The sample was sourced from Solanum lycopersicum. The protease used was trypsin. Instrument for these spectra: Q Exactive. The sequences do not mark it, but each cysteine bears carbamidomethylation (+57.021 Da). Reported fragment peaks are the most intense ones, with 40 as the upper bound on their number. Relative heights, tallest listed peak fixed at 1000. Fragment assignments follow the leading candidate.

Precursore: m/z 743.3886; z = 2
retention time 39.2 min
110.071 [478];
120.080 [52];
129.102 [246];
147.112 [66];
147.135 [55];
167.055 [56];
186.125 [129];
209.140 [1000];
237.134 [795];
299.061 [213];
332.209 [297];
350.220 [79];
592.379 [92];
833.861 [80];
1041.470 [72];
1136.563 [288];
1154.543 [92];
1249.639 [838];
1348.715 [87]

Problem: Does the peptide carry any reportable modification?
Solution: The answer is no.

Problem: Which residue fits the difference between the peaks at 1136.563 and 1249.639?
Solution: The spacing of 113.076 matches leucine or isoleucine (L/I), whose residue mass is 113.084.

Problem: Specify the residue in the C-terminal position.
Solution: It is lysine (K).

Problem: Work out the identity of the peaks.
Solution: 147.11 y1 | 592.38 y5 | 1136.56 y10 | 1249.64 y11 | 1348.72 y12 | 237.13 b2 | 350.22 b3 | 1041.47 b9 | 1154.54 b10 | 129.10 y1-18 | 332.21 b3-18 | 209.14 a2 | 186.13 int. GK | 110.07 immonium H | 120.08 immonium F

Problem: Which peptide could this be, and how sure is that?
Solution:
1) HVIGENDEFIGKK (high)